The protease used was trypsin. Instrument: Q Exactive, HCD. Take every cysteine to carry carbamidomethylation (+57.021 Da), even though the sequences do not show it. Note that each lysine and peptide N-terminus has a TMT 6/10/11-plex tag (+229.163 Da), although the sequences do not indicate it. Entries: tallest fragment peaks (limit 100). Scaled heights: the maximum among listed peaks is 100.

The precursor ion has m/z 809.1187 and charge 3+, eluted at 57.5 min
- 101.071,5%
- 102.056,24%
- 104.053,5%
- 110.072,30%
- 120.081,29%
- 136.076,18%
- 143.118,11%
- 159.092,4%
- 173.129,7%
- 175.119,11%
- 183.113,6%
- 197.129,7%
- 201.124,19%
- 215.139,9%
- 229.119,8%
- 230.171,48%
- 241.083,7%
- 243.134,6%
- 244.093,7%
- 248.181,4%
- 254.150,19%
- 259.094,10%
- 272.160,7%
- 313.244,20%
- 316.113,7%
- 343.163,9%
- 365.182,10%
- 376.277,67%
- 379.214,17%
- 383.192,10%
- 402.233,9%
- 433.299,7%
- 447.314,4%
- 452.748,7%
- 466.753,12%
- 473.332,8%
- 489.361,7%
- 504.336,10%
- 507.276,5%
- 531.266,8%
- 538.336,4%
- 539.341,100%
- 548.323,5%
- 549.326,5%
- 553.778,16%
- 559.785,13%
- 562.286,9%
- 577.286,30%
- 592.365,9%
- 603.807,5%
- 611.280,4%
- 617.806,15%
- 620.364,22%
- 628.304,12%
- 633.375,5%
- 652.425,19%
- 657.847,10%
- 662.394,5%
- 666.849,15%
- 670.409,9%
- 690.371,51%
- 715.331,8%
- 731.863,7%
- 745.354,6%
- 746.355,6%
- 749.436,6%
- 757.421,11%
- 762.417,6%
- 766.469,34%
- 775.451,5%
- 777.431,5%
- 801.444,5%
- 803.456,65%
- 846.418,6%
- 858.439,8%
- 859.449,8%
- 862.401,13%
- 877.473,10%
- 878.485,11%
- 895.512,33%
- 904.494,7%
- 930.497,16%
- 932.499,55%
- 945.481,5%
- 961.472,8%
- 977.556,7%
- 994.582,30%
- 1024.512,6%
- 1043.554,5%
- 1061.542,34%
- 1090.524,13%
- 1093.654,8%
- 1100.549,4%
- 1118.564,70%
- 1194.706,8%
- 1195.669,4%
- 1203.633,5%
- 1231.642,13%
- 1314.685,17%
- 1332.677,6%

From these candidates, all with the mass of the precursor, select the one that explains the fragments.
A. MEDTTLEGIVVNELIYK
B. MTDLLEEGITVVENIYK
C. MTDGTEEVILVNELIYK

Answer: B (MTDLLEEGITVVENIYK).

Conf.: 0.99
Identified fragments: imm(E) at 102.056, imm(M) at 104.053, imm(Y) at 136.076, internal-TV-CO at 173.129, internal-TV-H2O at 183.113, internal-IT-H2O at 197.129, internal-TV at 201.124, internal-IT at 215.139, internal-DL at 229.119, tag ion at 230.171, internal-EE-H2O at 241.083, internal-LE at 243.134, internal-EN at 244.093, internal-GIT-H2O at 254.150, internal-EE at 259.094, internal-GIT at 272.160, internal-EEG at 316.113, internal-VEN at 343.163, y(1) at 376.277, y(2) at 539.341, b(3) at 577.286, y(3) at 652.425, b(4) at 690.371, y(4)-NH3 at 749.436, y(4) at 766.469, b(5) at 803.456, y(5)-NH3 at 878.485, y(5) at 895.512, b(6) at 932.499, y(6)-NH3 at 977.556, y(6) at 994.582, b(7) at 1061.542, y(7) at 1093.654, b(8)-H2O at 1100.549, b(8) at 1118.564, y(8) at 1194.706, b(9) at 1231.642, b(10)-H2O at 1314.685
Probable co-eluting peptide: YGGLHFSDQVEVFSPPGSDR, 3+, precursor 808.40. Ions: y(1) at 175.119, b(3) at 507.276, b(4) at 620.364, y(6) at 628.304, b(5) at 757.421, b(6) at 904.494, y(9) at 961.472, y(10) at 1090.524